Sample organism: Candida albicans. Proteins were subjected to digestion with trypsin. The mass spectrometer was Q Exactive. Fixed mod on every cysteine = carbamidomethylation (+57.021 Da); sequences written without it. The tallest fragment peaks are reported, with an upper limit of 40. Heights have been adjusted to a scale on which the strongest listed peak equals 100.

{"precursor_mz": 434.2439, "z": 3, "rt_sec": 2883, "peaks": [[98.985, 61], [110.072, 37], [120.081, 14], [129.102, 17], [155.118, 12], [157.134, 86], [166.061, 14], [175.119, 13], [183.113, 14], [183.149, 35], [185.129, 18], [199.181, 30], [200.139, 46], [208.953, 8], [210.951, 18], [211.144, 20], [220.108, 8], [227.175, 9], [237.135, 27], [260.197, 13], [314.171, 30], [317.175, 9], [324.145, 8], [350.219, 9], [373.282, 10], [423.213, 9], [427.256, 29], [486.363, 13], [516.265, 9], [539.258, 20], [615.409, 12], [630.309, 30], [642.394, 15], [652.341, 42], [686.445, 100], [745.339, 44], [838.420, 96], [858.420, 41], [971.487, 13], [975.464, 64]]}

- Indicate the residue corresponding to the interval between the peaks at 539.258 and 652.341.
  The spacing of 113.083 matches leucine or isoleucine (L/I), whose residue mass is 113.084.

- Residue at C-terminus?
  R, that is, arginine.

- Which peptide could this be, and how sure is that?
  IIVHWLNYSR 99%

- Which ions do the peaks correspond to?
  {"y1+ +R": 175.119, "y4+ +NYS": 539.258, "y5+ +L": 652.341, "y6+ +W": 838.420, "b2+ +II": 227.175, "a2+": 199.181, "IVH internal": 350.219, "VHW internal": 423.213, "Imm-H": 110.072}

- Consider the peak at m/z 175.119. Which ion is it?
  The signal at m/z 175.119 corresponds to y1+, namely the last residue (R), charge 1+.